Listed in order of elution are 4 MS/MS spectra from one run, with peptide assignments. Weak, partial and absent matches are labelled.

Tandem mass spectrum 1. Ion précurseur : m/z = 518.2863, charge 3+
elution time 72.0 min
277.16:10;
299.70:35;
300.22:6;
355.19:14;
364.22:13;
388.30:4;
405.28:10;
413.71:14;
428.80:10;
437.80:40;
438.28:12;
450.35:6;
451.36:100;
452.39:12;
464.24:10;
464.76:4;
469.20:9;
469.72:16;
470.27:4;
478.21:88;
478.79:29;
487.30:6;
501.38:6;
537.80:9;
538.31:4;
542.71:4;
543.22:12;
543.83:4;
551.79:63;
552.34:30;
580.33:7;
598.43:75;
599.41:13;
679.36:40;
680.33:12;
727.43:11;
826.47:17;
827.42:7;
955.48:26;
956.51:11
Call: unidentified

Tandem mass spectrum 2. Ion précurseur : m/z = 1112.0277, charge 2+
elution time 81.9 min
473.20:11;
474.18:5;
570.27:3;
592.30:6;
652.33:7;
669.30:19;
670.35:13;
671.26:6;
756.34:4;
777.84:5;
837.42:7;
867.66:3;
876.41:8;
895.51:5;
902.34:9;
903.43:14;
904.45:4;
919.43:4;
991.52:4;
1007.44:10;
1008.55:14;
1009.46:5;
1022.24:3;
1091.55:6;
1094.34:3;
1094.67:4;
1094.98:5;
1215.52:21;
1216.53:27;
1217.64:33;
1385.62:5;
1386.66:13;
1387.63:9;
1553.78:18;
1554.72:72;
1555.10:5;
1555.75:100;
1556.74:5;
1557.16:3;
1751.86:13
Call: unknown

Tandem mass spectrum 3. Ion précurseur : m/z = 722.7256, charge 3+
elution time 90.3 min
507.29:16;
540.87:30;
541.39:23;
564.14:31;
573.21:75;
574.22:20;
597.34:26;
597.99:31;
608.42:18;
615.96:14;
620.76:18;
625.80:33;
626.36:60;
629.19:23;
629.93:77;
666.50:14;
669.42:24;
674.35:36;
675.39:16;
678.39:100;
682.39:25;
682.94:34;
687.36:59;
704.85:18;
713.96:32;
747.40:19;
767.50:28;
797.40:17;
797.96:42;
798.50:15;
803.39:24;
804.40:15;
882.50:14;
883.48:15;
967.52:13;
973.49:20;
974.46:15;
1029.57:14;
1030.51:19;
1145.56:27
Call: [TMTpro]-LVGTYEIIGLETPDGER
ID confidence: probable
Could also be: none in contention
Interpreted peaks: y(5) 573.21 | y(6) 674.35 | y(7) 803.39 | y(9) 973.49 | b(6) 967.52 | b(8) 2+ 597.34 | b(9) 2+ 626.36 | b(10) 2+ 682.39 | y(5) isotope 574.22 | y(7) isotope 804.40 | y(9) isotope 974.46

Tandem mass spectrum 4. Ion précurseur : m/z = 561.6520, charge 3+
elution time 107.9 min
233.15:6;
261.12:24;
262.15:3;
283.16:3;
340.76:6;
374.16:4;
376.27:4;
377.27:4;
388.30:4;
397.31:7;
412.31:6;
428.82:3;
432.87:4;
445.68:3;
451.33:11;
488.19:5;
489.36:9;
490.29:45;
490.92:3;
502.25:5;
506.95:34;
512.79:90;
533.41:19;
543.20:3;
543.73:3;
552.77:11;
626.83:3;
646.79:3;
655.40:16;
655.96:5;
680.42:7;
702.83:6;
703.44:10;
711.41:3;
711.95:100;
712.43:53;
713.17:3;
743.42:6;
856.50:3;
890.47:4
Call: no confident match

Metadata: The sample was sourced from Streptomyces formicae. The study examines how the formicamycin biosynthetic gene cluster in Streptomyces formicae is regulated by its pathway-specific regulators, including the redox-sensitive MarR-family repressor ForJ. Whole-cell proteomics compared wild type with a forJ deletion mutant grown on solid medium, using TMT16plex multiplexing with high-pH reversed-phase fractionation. Experimental condition: material: whole-cell biomass; medium: SFM agar; time: 5 days growth. Proteolysis was carried out with trypsin. The measurements used Orbitrap Eclipse as the mass spectrometer and CID for fragmentation. Fragment tolerance: 0.5 m/z.